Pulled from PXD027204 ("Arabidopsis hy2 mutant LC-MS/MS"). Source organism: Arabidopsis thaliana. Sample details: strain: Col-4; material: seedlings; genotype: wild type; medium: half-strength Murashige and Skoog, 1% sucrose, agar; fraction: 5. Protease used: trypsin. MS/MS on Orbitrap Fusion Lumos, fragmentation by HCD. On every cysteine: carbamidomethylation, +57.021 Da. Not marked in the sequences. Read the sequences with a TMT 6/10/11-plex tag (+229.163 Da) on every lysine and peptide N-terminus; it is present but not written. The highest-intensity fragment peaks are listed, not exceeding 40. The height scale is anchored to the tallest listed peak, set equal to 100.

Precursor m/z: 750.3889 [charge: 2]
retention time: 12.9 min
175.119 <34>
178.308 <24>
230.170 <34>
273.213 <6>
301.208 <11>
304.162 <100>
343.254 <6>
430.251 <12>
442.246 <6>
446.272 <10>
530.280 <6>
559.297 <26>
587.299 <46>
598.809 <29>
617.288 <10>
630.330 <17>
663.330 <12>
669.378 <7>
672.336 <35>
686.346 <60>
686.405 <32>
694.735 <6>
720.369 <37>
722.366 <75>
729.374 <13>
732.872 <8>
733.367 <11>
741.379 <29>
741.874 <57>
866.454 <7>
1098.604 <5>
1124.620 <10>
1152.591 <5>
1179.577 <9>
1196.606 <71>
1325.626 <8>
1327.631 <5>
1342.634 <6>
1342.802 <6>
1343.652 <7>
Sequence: AEEAPRPTDER (near certain, 99%)
Bond coverage: 7 of 10 | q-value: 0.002 | Measured neutral mass: 1498.763 Da | Residues the ladder does not order: P5-R6, P7-D9
Fragment ions: {"y1": 175.119, "y2": 304.162, "y5": 617.288, "b1": 301.208, "b2": 430.251, "b3": 559.297, "b4": 630.330, "b6++": 442.246, "b9": 1196.606, "b9++": 598.809, "b10++": 663.330, "b6-NH3": 866.454, "b9-NH3": 1179.577, "a1": 273.213, "prec-H2O++": 741.379, "prec-NH3++": 741.874, "intact tag": 230.170}